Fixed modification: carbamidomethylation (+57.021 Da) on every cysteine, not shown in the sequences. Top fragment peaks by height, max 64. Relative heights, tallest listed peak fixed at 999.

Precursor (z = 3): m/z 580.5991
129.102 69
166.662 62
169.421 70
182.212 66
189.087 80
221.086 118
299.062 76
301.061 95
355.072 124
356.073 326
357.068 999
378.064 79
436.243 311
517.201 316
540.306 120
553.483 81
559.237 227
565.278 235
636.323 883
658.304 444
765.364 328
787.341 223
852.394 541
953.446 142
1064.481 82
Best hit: KEN(deam)GEVETSEAESTTK
Confidence in the match: 90%
Modified residues: deamidation on N3 | Molecular formula: C69H114N18O34 | Intensity explained: 58% | Cleavages seen: 8 of 15 | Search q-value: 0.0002 | From protein: Nuclear autoantigenic sperm protein (LOC113494711, A0A7E5VL75) | Location: 120-135 | Neutral mass: 1738.775 Da | Order taken from the database: K1-E5, S13-K16
Ions assigned:
129.10  y1-H2O
189.09  internal TS
436.24  y4
559.24  b5
565.28  y5
636.32  y6
658.30  b6
765.36  y7
787.34  b7
852.39  y8
953.45  y9
1064.48  y10-H2O

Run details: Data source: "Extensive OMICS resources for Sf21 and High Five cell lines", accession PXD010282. The study's record names Spodoptera frugiperda and Trichoplusia ni. Sample conditions: strain: High Five; material: cells; extract: tryptic peptides, high pH reversed-phase prefractionated; method: MaxQuant Andromeda peak list, HCD FTMS. The proteins underwent trypsin digestion. Fragment peaks have been charge-reduced to 1+ wherever their charge could be determined.